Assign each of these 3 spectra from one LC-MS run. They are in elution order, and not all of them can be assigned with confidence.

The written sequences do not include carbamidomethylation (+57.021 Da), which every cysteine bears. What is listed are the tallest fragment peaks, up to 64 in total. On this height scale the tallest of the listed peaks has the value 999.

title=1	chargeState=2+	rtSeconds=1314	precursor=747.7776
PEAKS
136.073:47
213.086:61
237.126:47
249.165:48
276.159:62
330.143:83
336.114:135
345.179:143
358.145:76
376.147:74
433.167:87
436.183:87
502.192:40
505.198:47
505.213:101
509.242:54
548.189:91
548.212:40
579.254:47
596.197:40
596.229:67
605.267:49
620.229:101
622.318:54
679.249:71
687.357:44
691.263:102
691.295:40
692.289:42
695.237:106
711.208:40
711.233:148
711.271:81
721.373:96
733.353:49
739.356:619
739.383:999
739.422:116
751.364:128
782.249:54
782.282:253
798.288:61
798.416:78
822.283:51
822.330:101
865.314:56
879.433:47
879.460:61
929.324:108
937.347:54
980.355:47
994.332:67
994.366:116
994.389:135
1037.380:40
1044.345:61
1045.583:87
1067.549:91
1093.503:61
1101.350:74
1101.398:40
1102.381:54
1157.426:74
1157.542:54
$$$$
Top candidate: unassigned
Precursor neutral mass: 1493.541 Da

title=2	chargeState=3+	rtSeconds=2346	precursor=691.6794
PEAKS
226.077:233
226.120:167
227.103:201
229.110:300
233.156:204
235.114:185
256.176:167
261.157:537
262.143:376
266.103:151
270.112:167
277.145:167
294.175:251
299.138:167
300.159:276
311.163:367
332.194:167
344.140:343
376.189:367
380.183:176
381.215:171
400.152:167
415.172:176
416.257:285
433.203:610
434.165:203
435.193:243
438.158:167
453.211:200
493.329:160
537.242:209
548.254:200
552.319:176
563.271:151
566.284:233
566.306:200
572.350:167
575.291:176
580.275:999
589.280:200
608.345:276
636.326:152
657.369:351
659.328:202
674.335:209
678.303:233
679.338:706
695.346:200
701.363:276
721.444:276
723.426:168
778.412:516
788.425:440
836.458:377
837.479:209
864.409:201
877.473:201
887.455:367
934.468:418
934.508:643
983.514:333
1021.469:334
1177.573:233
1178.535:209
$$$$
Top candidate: no confident match
Precursor neutral mass: 2072.016 Da

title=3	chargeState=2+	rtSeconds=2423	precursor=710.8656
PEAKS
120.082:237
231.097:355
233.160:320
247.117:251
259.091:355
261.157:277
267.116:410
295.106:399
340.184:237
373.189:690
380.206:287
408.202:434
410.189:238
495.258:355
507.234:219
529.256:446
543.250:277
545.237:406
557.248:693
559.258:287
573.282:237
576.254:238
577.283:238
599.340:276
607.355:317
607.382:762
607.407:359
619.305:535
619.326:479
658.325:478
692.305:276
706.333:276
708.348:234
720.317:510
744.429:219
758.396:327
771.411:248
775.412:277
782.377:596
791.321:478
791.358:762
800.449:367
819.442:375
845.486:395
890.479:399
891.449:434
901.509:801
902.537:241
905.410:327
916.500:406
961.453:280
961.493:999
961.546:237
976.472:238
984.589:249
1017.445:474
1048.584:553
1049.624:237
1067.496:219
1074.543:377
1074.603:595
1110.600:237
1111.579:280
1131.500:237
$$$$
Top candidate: no peptide assigned
Precursor neutral mass: 1419.717 Da

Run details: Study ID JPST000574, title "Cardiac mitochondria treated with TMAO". The biological material was derived from Mus musculus. The study asks whether trimethylamine N-oxide (TMAO), elevated when brown adipose tissue fails in heart failure, impairs cardiac mitochondria. Cardiac mitochondrial fractions from wild-type mice infused with TMAO or PBS were separated by SDS-PAGE; each lane was cut into 7 gel sections and each section digested and injected in duplicate. Sample conditions: run type: fraction series; material: cardiac mitochondria; extract: SDS-PAGE in-gel tryptic digest. The protease here was trypsin. The experiment used TripleTOF 5600 as its mass spectrometer.